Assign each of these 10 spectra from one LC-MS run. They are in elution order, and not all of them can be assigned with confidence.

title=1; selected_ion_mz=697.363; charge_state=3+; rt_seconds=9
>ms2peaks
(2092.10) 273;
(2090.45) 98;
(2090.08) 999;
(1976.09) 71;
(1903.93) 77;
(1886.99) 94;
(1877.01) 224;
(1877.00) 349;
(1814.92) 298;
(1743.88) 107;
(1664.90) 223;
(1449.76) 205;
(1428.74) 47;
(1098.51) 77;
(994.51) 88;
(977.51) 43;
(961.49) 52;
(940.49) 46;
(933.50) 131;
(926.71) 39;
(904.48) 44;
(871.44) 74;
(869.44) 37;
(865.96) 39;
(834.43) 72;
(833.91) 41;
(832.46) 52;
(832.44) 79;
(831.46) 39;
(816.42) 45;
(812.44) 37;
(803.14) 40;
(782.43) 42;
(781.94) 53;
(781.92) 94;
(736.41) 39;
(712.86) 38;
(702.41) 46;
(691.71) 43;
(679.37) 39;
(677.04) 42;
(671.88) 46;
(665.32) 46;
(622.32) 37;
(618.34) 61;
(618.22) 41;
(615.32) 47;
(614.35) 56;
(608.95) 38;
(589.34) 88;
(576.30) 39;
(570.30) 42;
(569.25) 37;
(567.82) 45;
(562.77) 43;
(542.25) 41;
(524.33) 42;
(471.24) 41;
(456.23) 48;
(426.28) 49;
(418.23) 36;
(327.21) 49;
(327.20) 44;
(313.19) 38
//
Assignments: {"y5": 589.34, "y6": 702.41, "y7": 831.46, "y8": 994.51, "y11++": 679.37, "y15": 1743.88, "y16": 1814.92, "b8": 834.43, "b9": 933.50, "y8-NH3": 977.51, "y9-H2O++": 570.30, "b8-H2O": 816.42, "b15-NH3++": 871.44, "prec": 2090.08}
Likeliest peptide: FKAGDTITVYYEIKEGQK
Estimated probability: 99%
Elemental formula: C96H148N22O30
From protein: Large ribosomal subunit protein bL19 (rplS, A0A3M7L7K1)

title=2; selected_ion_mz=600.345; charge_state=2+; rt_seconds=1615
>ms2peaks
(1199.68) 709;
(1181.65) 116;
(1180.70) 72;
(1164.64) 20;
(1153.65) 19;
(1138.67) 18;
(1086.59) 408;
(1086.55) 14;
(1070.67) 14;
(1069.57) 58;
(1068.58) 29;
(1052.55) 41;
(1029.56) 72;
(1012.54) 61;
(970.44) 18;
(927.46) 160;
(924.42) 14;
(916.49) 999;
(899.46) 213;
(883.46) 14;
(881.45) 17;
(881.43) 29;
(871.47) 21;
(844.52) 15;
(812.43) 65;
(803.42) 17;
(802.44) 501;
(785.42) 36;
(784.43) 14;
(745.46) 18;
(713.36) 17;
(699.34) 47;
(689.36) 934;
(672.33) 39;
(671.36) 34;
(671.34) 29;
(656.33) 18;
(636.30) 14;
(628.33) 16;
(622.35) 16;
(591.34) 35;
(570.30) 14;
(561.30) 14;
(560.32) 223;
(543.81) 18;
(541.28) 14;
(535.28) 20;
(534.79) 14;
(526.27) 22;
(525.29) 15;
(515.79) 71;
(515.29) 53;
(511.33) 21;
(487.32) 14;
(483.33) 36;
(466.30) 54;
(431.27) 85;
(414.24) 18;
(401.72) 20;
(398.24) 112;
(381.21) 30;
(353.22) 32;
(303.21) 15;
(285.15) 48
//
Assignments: {"y2": 303.21, "y3": 431.27, "y4": 560.32, "y5": 689.36, "y6": 802.44, "y6++": 401.72, "y7": 916.49, "y8": 1029.56, "y8++": 515.29, "y9": 1086.59, "b4": 398.24, "b5": 511.33, "y3-NH3": 414.24, "y5-H2O": 671.34, "y5-NH3": 672.33, "y6-H2O": 784.43, "y6-NH3": 785.42, "y7-NH3": 899.46, "y8-NH3": 1012.54, "y9-H2O": 1068.58, "y9-NH3": 1069.57, "y9-H2O++": 534.79, "y9-NH3++": 535.28, "b4-NH3": 381.21, "a5": 483.33, "prec-H2O++": 591.34, "prec": 1199.68, "internal-GIN": 285.15}
Likeliest peptide: LGINIEEQKR
Estimated probability: 99%
Elemental formula: C51H90N16O17
From protein: Fe-S cluster assembly protein SufB (sufB, A0A3M7LDS8)

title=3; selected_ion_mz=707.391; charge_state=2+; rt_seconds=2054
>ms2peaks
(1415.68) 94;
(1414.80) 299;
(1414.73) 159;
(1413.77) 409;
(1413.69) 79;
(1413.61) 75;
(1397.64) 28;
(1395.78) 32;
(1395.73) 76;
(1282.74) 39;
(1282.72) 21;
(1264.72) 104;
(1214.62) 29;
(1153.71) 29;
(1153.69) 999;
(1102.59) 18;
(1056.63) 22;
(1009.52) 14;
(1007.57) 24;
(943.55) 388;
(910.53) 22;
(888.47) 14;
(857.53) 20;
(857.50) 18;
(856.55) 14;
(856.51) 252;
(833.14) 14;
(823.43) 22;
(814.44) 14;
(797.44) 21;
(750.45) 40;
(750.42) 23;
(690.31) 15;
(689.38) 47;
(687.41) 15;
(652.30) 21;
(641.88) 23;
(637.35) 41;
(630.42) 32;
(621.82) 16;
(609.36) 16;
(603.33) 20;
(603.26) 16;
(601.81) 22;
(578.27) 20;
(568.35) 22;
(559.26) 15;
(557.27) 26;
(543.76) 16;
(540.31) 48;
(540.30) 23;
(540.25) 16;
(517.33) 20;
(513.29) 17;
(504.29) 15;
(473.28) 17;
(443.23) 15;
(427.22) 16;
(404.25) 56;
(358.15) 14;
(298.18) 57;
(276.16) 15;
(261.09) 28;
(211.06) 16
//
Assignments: {"y2": 276.16, "y3": 404.25, "y4": 517.33, "y5": 630.42, "y7": 856.51, "y8": 943.55, "y9": 1056.63, "y10": 1153.69, "y11": 1282.72, "y11++": 641.88, "b2": 261.09, "b3": 358.15, "y10-H2O++": 568.35, "y11-H2O": 1264.72, "b5-H2O": 540.25, "prec": 1413.77, "internal-PIS": 298.18, "internal-EPIS": 427.22, "internal-PISPEL": 637.35}
Likeliest peptide: MEPISPELIKEK
Estimated probability: 99%
Elemental formula: C63H108N14O20S
From protein: Peptidoglycan synthetase (D1632_14985, A0A3M7LBN4)

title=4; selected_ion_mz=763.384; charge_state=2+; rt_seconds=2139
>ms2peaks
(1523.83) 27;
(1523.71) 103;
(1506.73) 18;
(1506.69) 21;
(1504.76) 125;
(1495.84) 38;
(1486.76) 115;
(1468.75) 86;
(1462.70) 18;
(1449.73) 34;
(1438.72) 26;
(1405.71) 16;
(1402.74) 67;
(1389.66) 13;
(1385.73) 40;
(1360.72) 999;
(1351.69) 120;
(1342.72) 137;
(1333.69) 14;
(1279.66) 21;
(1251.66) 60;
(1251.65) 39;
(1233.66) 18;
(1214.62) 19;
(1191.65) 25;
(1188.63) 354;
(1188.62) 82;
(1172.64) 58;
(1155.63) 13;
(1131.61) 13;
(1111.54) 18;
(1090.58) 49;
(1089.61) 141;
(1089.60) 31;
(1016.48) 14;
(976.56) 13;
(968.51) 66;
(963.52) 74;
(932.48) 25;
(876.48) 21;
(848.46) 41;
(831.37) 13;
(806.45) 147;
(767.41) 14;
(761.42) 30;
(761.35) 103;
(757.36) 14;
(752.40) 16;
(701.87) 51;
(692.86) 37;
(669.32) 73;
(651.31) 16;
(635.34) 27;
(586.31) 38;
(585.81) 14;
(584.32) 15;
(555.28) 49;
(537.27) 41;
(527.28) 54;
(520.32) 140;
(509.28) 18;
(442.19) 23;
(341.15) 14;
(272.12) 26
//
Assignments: {"y4": 520.32, "y5": 635.34, "y7": 876.48, "y8": 963.52, "y10": 1188.62, "y11": 1351.69, "y12": 1438.72, "y10-H2O++": 585.81, "y10-NH3++": 586.31, "y11-H2O": 1333.69}
Likeliest peptide: SSYPQSQLDPYIK
Estimated probability: 65%
Lower-ranked matches: SSYPQSQIDPYIK 25%

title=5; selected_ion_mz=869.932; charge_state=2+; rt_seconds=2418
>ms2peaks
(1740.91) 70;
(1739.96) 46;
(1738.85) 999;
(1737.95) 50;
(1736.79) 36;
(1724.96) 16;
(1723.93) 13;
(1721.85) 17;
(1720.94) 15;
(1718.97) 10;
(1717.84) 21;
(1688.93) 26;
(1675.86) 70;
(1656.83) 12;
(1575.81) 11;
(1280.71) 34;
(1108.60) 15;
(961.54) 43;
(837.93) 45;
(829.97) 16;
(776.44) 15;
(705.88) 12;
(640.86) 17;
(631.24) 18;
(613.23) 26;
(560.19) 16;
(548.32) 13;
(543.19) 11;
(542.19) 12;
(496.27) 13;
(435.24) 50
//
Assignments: {"y3": 435.24, "y4": 548.32, "y6": 776.44, "y8": 961.54, "y9": 1108.60, "y11": 1280.71, "y11++": 640.86, "b5": 560.19, "b6": 631.24, "b5-H2O": 542.19, "b6-H2O": 613.23, "prec-CH4SO++": 837.93, "prec": 1738.85}
Likeliest peptide: [Gln->pyro-Glu]-QAM[Oxidation]ETAFGKEVLPYR
Estimated probability: 90%
Elemental formula: C78H119N19O24S

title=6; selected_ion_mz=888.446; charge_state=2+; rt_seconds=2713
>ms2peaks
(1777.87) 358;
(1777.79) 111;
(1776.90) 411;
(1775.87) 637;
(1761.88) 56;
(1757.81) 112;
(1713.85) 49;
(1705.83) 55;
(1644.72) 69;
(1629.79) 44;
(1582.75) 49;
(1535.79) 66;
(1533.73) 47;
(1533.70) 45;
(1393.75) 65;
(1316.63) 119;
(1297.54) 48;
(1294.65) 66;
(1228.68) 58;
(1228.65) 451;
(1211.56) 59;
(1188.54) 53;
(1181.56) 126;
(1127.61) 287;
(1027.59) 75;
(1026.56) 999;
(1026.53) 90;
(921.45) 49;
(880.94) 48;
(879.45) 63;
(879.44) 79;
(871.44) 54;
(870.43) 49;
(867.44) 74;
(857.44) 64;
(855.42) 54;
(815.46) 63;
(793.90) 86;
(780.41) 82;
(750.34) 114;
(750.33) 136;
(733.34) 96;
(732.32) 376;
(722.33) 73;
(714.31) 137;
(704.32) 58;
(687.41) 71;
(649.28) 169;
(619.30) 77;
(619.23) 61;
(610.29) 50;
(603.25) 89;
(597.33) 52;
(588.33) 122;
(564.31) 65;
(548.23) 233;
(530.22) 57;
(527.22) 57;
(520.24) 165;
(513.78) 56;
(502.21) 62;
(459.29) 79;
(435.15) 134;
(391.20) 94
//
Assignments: {"y4": 459.29, "y5": 588.33, "y6": 687.41, "y7": 815.46, "y9": 1026.56, "y9++": 513.78, "y10": 1127.61, "y10++": 564.31, "y11": 1228.65, "b4": 435.15, "b5": 548.23, "b6": 649.28, "b7": 750.33, "b11": 1188.54, "b15": 1629.79, "b5-H2O": 530.22, "b7-H2O": 732.32, "a5": 520.24, "a7": 722.33, "prec-H2O++": 879.44, "prec": 1775.87}
Likeliest peptide: GFDDLTTPNQVEQALK
Estimated probability: 99%
Elemental formula: C77H122N20O28
From protein: BrxA/BrxB family bacilliredoxin (D1632_01705, A0A3M7LGQ2)

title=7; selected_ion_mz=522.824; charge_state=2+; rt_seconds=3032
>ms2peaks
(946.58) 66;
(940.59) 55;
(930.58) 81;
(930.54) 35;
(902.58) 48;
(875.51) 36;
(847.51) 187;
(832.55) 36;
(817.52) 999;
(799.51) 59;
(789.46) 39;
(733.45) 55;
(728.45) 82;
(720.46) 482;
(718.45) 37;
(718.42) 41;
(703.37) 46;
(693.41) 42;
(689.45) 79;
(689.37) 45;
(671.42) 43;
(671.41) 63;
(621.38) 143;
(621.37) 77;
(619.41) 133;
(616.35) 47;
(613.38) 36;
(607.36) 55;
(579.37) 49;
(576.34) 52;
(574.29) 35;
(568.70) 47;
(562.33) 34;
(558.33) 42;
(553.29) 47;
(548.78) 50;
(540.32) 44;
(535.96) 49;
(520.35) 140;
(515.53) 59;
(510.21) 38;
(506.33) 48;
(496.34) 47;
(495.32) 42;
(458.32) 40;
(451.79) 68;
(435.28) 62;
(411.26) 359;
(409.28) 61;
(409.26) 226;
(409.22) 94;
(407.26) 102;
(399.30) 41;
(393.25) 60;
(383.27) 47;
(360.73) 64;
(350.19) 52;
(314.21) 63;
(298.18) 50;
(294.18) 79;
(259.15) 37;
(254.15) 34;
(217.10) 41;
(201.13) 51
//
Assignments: {"y2": 294.18, "y3": 407.26, "y4": 520.35, "y5": 619.41, "y6": 720.46, "y6++": 360.73, "y7": 817.52, "y7++": 409.26, "y7-H2O": 799.51, "internal-TVL": 314.21, "internal-IPTV": 411.26, "internal-PTVLIF": 671.41}
Likeliest peptide: NIPTVLIFK
Estimated probability: 99%
Elemental formula: C51H85N11O12
From protein: Thioredoxin (trxA, A0A3M7L998)

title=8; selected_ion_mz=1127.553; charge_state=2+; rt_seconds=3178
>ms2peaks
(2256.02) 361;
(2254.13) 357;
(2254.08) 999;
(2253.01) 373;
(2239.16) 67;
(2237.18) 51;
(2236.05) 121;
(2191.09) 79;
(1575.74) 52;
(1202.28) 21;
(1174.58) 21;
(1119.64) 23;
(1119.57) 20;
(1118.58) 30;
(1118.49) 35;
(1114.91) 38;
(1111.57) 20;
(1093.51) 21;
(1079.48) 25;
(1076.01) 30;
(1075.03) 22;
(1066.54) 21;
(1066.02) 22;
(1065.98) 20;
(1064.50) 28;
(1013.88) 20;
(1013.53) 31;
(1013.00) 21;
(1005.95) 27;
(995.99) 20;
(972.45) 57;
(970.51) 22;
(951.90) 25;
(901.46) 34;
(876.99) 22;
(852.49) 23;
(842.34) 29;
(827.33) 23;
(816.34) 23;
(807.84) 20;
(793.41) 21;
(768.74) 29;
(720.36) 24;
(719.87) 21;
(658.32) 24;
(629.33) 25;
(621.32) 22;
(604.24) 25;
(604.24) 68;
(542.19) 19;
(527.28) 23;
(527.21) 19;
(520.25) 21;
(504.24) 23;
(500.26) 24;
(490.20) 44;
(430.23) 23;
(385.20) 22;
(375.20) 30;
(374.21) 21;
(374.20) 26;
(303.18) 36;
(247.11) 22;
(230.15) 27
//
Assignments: {"y2": 303.18, "y3": 374.21, "y9": 1119.57, "b2": 247.11, "b4": 490.20, "b5": 604.24, "b9": 972.45, "y17-NH3++": 995.99, "b8-NH3": 842.34, "b10-NH3": 1118.49, "prec": 2254.08}
Likeliest peptide: M[Oxidation]VNENPSALYLFDQELAQR
Estimated probability: 90%
Elemental formula: C98H152N26O33S
From protein: Ferritin (D1631_01025, A0A3M7LD18)

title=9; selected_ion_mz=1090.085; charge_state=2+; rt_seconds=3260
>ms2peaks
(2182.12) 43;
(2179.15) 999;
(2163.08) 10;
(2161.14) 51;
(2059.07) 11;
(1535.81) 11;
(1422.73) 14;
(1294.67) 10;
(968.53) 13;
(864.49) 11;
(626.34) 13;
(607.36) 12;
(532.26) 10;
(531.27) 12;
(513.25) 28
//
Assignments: {"y5": 607.36, "y7": 864.49, "y11": 1294.67, "y12": 1422.73, "y13": 1535.81, "b5": 531.27, "b5-H2O": 513.25, "b6-H2O": 626.34, "prec": 2179.15}
Likeliest peptide: MINATILQSDLDKEFSVVR
Estimated probability: 90%
Elemental formula: C95H159N25O31S

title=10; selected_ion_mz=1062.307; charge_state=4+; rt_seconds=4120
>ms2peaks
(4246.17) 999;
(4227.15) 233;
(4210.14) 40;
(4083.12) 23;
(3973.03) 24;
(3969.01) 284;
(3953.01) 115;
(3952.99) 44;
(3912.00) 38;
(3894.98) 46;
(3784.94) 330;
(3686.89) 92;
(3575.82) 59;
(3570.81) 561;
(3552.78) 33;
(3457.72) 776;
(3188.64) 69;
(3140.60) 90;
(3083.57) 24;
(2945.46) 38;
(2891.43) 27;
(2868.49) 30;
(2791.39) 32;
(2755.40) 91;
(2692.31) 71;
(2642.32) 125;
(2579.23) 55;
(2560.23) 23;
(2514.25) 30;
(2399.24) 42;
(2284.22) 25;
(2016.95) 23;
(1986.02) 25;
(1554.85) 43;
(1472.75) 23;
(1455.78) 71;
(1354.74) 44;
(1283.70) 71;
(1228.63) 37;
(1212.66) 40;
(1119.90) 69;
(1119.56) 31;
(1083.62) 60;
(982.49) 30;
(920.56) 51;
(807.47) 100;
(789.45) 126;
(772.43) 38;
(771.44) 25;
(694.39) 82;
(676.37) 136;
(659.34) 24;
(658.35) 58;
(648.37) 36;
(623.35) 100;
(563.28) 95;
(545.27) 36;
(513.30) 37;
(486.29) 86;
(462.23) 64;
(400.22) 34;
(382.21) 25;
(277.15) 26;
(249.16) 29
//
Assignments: {"y4": 486.29, "y5": 623.35, "y6": 694.39, "y7": 807.47, "y8": 920.56, "y9": 1083.62, "y10": 1212.66, "y11": 1283.70, "y12": 1354.74, "y13": 1455.78, "y14": 1554.85, "y21": 2284.22, "y22": 2399.24, "y23": 2514.25, "y25": 2642.32, "y26": 2755.40, "y27": 2868.49, "y29": 3083.57, "y30": 3140.60, "y32+++": 1119.56, "y33": 3457.72, "y34": 3570.81, "y35+++": 1228.63, "y36": 3784.94, "y39": 4083.12, "b2": 277.15, "b4": 462.23, "b5": 563.28, "b6": 676.37, "b7": 789.45, "b25": 2579.23, "b26": 2692.31, "b27": 2791.39, "b34": 3552.78, "y37-H2O": 3894.98, "y38-NH3": 3952.99, "b5-H2O": 545.27, "b6-H2O": 658.35, "b6-NH3": 659.34, "b7-H2O": 771.44, "b7-NH3": 772.43, "b29-H2O": 2945.46, "a2": 249.16, "a6": 648.37, "prec": 4246.17, "internal-IGQT": 400.22, "y32+++ 13C": 1119.90}
Likeliest peptide: YIGQTLITTDGNTLLGADDKAGC[Carbamidomethyl]AEIVTAAEYLIAHPEIK
Estimated probability: 99%
Elemental formula: C187H301N47O63S
From protein: Peptidase T (pepT, A0A3M7TBY1)

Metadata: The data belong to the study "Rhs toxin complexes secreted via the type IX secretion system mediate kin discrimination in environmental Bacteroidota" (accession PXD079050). organism=Chryseobacterium nematophagum. Recorded for this sample: material: culture supernatant (secreted proteins); time: overnight culture; extract: TCA precipitation. Peptides were produced with trypsin as the protease. The mass spectrometer was timsTOF HT.